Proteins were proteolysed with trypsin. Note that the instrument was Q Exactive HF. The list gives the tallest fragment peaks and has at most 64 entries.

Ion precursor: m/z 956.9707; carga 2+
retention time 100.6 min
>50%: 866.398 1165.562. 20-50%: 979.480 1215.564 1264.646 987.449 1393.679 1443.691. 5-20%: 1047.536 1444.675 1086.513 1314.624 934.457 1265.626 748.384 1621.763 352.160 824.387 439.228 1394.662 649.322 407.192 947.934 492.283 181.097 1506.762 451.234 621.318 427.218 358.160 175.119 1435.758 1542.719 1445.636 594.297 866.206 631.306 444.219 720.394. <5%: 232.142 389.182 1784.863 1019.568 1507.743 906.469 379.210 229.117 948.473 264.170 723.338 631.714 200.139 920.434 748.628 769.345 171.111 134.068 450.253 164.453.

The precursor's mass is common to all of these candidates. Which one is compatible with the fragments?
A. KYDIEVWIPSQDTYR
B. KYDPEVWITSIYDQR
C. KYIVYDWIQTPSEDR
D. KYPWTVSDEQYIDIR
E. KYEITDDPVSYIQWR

(A)
In terms of matched b and y ions, the counts are 16 for A, 6 for B, 3 for C, 3 for D and 3 for E.

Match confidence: good
Explained peaks: y1 (175.119) | y3 (439.228) | y6 (769.345) | y7 (866.398) | y8 (979.480) | y9 (1165.562) | y10 (1264.646) | y11 (1393.679) | y12 (1506.762) | y13 (1621.763) | y14 (1784.863) | b3 (407.192) | b5 (649.322) | b6 (748.384) | b7 (934.457) | b8 (1047.536) | b3-H2O (389.182) | b5-H2O (631.306) | a2 (264.170) | a6 (720.394) | a7 (906.469) | precursor-NH3²⁺ (948.473) | internal DI (229.117) | internal DIE (358.160)
Further peaks fit a co-eluting peptide: GNPTVEVEVYTESGAFGR/2 at m/z 956.46, with y2 (232.142) | y3 (379.210) | y6 (594.297) | y7 (723.338) | y8 (824.387) | y9 (987.449) | y10 (1086.513) | y11 (1215.564) | y12 (1314.624)